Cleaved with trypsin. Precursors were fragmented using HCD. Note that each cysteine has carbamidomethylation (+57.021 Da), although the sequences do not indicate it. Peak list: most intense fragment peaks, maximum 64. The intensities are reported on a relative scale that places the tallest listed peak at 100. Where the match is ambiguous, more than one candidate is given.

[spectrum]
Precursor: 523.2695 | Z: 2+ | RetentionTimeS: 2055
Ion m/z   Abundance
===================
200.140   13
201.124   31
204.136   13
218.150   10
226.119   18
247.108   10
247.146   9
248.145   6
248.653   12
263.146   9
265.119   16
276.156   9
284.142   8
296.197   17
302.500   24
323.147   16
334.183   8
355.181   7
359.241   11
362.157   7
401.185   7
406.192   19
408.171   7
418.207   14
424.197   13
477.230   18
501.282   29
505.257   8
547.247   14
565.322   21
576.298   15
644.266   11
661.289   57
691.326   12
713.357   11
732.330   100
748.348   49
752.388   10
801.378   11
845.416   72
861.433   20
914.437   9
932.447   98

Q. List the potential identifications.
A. ISLANEQDR (confidence 0.99)

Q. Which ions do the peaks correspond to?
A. {"y3 +QDR": 418.207, "y4 +E": 547.247, "y5 +N": 661.289, "y6 +A": 732.330, "y7 +L": 845.416, "y8 +S": 932.447, "b2 +IS": 201.124, "y3-NH3": 401.185, "y5-NH3": 644.266, "y8-H2O": 914.437, "b3-H2O": 296.197}

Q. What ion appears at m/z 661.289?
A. m/z 661.289: y5, the last 5 residues (NEQDR), charge 1+.

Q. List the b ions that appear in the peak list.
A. b2.

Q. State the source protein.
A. Fibulin-1 (FBLN1, P23142), residues 82 to 90.

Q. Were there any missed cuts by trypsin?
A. None present.